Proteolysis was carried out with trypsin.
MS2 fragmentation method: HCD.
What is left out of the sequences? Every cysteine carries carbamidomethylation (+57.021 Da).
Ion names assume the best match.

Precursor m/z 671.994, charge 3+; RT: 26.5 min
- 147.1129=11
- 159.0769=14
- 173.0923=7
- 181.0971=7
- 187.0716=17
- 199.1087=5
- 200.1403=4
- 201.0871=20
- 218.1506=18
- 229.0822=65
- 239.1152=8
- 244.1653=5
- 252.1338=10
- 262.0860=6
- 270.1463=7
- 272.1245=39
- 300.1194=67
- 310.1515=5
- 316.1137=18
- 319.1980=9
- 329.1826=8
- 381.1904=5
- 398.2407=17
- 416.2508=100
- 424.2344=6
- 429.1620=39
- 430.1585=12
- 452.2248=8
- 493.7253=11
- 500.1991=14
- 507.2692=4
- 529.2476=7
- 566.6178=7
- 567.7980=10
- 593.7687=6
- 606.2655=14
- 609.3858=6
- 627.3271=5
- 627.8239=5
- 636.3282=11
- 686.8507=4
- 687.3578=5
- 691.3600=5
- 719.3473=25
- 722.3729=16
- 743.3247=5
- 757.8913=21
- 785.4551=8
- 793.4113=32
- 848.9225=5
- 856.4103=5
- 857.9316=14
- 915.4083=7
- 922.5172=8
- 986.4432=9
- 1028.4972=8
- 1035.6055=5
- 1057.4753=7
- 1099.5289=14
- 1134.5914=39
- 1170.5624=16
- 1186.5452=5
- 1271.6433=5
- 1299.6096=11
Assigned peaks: 147.1129 is y1 +K; 218.1506 is y2 +A; 319.1980 is y3 +T; 416.2508 is y4 +P; 785.4551 is y8; 922.5172 is y9 +H; 1134.5914 is y11 +PD; 567.7980 is y11²⁺; 1271.6433 is y12 +H; 636.3282 is y12²⁺; 686.8507 is y13²⁺ +T; 722.3729 is y14²⁺ +A; 757.8913 is y15²⁺ +A; 793.4113 is y16²⁺ +A; 857.9316 is y17²⁺ +E; 229.0822 is b2 +(ac)-AD; 300.1194 is b3 +A; 429.1620 is b4 +E; 500.1991 is b5 +A; 743.3247 is b8 +AAT; 200.1403 is y2-H2O; 398.2407 is y4-H2O; 627.3271 is y12-H2O²⁺; 848.9225 is y17-H2O²⁺; 606.2655 is b12-H2O²⁺; 201.0871 is a2; 272.1245 is a3; 159.0769 is int DA-CO; 173.0923 is int AT; 181.0971 is int PT-H2O; 187.0716 is int DA; 199.1087 is int PT; 239.1152 is int TH; 252.1338 is int PTA-H2O; 270.1463 is int PTA; 310.1515 is int ATH; 316.1137 is int DAE; 381.1904 is int AATH; 627.8239 is y12-H2O²⁺ M+1; 687.3578 is y13²⁺ M+1
Candidate sequences:
1. (ac)-ADAEAAATHPDHGQAIPTAK, probability 99%
Modifications: acetylation on the N-terminus; Elemental formula: C85H132N26O31; Monoisotopic mass: 2012.9552 Da; Precursor neutral mass: 2012.960 Da; Order not shown by the fragments: A1-D2, P10-D11, G13-I16